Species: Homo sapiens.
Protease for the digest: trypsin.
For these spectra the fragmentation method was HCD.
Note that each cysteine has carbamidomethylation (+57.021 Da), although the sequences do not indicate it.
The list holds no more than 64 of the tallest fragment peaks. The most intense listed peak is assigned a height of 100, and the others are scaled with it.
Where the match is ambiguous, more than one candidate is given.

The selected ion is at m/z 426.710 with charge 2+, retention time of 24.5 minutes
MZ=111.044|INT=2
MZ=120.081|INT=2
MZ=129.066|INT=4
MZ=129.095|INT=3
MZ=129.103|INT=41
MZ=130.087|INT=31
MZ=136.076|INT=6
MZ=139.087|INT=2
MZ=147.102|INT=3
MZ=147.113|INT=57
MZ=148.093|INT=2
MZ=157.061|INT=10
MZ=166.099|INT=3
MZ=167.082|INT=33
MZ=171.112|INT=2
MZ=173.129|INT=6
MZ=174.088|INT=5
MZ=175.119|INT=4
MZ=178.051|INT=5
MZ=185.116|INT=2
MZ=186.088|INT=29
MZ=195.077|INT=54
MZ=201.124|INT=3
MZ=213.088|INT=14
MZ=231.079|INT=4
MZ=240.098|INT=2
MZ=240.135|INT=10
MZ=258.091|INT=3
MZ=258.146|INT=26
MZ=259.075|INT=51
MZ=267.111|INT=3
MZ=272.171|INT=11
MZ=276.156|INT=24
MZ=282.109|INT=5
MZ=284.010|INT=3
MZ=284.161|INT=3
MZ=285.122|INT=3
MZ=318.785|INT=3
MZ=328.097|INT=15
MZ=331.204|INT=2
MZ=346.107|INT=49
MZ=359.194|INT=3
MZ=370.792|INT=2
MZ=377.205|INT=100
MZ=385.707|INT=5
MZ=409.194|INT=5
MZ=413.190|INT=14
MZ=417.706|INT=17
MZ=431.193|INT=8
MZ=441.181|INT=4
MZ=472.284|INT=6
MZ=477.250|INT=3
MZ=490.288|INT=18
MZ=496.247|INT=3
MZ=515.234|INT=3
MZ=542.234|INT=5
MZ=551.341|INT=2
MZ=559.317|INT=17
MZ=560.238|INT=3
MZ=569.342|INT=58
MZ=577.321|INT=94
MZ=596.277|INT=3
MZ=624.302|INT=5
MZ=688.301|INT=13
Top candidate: QM[Oxidation]SLTEK
Estimated confidence: high, 99%
Close rivals: none
Modified residues: oxidation on M2
Intensity explained: 58%
Species: Homo sapiens
Precursor neutral mass: 851.405 Da
Peak labels: 129.103 [y1-H2O], 130.087 [y1-NH3], 147.113 [y1], 173.129 [internal SL-CO], 201.124 [internal SL], 258.091 [b2-H2O], 258.146 [y2-H2O], 259.075 [b2-NH3], 276.156 [y2], 346.107 [b3-NH3], 359.194 [y3-H2O], 377.205 [y3], 417.706 [parent-H2O 2+], 490.288 [y4], 560.238 [b5-NH3], 577.321 [y5], 688.301 [b6-H2O]